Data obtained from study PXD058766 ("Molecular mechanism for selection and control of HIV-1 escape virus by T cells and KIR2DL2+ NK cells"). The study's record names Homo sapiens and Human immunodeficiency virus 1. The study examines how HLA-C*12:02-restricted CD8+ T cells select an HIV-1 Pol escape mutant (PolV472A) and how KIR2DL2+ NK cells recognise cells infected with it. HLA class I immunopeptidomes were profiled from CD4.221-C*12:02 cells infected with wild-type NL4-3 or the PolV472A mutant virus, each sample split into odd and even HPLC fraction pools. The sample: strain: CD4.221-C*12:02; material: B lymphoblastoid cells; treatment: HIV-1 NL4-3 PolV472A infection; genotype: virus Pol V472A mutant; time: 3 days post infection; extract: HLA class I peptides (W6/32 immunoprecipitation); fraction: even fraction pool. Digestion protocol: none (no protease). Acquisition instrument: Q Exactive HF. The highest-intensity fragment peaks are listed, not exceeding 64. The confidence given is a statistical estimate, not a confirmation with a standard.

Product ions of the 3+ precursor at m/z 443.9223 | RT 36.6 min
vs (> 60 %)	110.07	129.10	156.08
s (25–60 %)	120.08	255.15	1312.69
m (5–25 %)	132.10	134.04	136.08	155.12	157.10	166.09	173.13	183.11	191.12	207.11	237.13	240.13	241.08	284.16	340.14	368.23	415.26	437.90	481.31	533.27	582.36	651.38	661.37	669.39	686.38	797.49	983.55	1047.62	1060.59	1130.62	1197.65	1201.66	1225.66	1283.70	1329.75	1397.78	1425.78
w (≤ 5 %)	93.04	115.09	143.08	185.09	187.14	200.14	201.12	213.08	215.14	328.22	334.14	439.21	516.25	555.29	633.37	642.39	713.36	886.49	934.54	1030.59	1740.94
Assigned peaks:
ion	m/z
y1	156.08
immonium H	110.07
immonium F	120.08
y2	255.15
y11	1201.66
y10	1130.62
prec	1329.75
y4	481.31
y3	368.23
y6	669.39
b5	533.27
y9	983.55
y5	582.36
b2-NH3	183.11
y2-H2O	237.13
b6	661.37
int(STLI)	415.26
y6-H2O	651.38
y7	797.49
b2	200.14
a6	633.37
b5-NH3	516.25
int(FGE)	334.14
int(TL-CO)	187.14
int(TL)	215.14
int(TLI)	328.22
Interpretation: KAFGEKSTLIVH (very strong)
Mods: none | Formula: C61H100N16O17 | Precursor mass error: -0.1 ppm | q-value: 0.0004 | Neutral mass: 1328.745 Da | Residues the ladder does not order: G4-E5